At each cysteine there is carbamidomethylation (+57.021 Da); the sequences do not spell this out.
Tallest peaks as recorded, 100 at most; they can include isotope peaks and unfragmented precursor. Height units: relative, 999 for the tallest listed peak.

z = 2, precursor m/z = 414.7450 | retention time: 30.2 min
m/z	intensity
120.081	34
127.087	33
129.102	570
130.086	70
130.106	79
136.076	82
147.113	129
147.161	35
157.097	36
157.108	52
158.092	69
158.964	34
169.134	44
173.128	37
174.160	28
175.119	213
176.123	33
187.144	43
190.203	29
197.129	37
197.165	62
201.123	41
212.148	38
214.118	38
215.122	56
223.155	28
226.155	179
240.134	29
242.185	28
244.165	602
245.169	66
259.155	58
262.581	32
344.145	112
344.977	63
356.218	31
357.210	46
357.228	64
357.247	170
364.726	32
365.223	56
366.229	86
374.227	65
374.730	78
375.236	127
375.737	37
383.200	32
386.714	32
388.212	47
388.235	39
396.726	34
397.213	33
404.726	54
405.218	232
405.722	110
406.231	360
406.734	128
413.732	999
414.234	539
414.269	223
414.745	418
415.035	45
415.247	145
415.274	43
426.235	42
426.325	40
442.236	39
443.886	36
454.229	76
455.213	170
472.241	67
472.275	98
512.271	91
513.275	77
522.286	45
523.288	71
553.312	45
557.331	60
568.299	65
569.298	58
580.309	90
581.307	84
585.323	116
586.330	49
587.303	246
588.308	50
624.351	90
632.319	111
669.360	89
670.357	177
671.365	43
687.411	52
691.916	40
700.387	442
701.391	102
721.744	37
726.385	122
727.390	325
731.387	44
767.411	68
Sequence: KLDDLPK, probability 0.99
Modified residues: none
Backbone bonds with an ion: 6 of 6
Residues the ladder does not order: none
Annotation: y1 +K at 147.113, y2 +P at 244.165, y3 +L at 357.247, y4 +D at 472.275, y5 +D at 587.303, y6 +L at 700.387, b2 +KL at 242.185, b3 +D at 357.210, b4 +D at 472.241, b5 +L at 585.323, y1-H2O at 129.102, y1-NH3 at 130.086, y2-H2O at 226.155, b4-H2O at 454.229, b4-NH3 at 455.213, b5-NH3 at 568.299, a5 at 557.331, p-NH3²⁺ at 406.231, p²⁺ at 414.745, int. LDD at 344.145, y1-H2O 13C at 130.106, y2 13C at 245.169, p-NH3²⁺ 13C at 406.734, p²⁺ 13C at 415.247, b5 13C at 586.330, y5 13C at 588.308, y6 13C at 701.391

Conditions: Digestion protease: trypsin. The instrument was Q Exactive HF.